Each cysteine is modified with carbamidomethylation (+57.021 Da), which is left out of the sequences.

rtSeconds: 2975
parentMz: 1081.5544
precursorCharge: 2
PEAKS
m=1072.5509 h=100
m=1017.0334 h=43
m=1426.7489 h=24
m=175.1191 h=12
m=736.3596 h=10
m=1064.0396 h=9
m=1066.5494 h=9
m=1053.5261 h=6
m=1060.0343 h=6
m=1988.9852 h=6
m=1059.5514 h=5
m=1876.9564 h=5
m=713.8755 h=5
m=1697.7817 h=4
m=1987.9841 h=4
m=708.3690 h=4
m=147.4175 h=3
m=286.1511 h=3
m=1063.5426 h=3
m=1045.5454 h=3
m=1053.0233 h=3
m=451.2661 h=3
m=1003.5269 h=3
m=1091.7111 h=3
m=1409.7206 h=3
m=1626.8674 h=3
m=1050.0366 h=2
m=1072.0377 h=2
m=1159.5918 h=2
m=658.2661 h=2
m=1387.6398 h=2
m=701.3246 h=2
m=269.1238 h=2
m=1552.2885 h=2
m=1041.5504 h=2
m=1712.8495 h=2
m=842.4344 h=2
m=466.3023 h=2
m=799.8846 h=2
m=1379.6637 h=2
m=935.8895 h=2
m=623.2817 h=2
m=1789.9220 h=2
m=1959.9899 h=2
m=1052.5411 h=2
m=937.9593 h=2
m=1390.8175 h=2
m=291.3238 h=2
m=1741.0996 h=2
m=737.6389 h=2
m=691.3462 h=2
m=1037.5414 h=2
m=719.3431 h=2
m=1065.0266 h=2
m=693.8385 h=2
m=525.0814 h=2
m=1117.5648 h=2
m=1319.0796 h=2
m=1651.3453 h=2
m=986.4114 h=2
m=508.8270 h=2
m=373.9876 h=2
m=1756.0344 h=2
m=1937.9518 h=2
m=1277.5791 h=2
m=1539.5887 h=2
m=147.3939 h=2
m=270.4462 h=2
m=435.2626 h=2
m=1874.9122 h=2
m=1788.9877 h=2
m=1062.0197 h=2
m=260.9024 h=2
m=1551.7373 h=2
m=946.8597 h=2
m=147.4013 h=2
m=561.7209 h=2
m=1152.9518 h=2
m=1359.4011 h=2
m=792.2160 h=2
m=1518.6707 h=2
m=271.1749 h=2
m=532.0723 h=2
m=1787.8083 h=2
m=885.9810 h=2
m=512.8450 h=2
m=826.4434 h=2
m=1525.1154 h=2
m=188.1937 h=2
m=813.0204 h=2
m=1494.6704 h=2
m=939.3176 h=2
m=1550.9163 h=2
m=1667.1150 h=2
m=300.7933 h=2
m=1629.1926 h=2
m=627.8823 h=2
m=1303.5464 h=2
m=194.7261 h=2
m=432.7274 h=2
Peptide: ERSYSLPGINFNYGLYIR (very strong)
PTMs: none | Error: -0.6 ppm | Cleavages seen: 12 of 17 | Precursor neutral mass: 2161.094 Da | Residues whose order the peaks leave open: P7-I9, F11-G14
Peak labels: y(1) 175.1191, b(2)-17 269.1238, y(2)-17 271.1749, b(2) 286.1511, y(3) 451.2661, b(5) 623.2817, a(6) 708.3690, y(12)^2 713.8755, b(6)-17 719.3431, b(6) 736.3596, b(14)^2 799.8846, b(16)^2 937.9593, b(9) 1003.5269, y(17)^2 1017.0334, y(8) 1045.5454, parent-18^2 1072.5509, b(10) 1117.5648, y(9) 1159.5918, y(12)-17 1409.7206, y(12) 1426.7489, y(14) 1626.8674, y(15) 1789.9220, b(16) 1874.9122, y(16) 1876.9564, a(17) 1959.9899, b(17) 1987.9841, b(17)+i 1988.9852

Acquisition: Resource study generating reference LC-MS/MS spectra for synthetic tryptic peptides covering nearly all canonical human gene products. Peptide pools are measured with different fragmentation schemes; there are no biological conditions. Sample conditions: run type: standard. Peptide fragmentation: HCD. Sample: chemically synthesised peptides.